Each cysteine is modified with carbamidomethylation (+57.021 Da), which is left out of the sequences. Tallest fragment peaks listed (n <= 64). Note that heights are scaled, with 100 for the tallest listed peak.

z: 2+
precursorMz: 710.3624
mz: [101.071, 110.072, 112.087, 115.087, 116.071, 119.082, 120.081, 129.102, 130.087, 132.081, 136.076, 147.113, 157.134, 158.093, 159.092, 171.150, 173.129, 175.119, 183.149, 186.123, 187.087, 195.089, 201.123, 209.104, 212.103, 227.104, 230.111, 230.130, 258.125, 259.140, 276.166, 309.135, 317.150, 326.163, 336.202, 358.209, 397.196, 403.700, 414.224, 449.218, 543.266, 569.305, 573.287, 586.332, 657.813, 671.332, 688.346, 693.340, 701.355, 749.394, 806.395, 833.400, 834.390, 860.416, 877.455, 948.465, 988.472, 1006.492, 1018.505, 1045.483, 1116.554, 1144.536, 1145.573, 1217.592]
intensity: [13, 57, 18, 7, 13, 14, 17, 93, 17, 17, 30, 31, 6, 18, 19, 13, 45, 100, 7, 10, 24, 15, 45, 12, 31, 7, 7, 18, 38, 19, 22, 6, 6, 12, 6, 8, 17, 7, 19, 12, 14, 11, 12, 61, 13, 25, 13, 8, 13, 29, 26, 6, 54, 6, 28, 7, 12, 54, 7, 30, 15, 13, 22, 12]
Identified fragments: 175.119 [y1], 586.332 [y5], 1006.492 [y8], 834.390 [b6], 201.123 [internal VT], 173.129 [internal VT-28], 258.125 [b2], 212.103 [internal PN], 136.076 [imm Y], 1045.483 [b8], 749.394 [y6], 877.455 [y7], 806.395 [a6], 671.332 [b5], 276.166 [y2], 1145.573 [y9-17], 159.092 [imm W], 259.140 [y2-17], 414.224 [b3], 230.130 [a2], 112.087 [imm R-17], 158.093 [y1-17], 397.196 [b3-17], 543.266 [b4], 701.355 [prec-18(2+)], 101.071 [imm Q], 573.287 [y9-17(2+)], 988.472 [y8-18], 569.305 [y5-17], 358.209 [y3-17], 860.416 [y7-17]
Candidate peptides:
1. AWREQYPNVTR, 99%
Modifications: none | Monoisotopic mass: 1418.7055 Da | Cleavages seen: 8 of 10 | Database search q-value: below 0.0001 | Source protein: Elongation factor 1-gamma (NCU03826, Q7S7R7) | Protein positions: 177-187 | Organism: Neurospora crassa

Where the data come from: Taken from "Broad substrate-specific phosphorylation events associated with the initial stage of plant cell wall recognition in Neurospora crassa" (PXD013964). The sample was sourced from Neurospora crassa. Recorded for this sample: strain: FGSC 2489; genotype: wild type; medium: Vogel's salts, pre-grown on 2% sucrose; treatment: D-galacturonic acid + L-rhamnose; dose: 1 mM each; time: 2 minute. The digestion used trypsin. Instrument of acquisition: Q Exactive.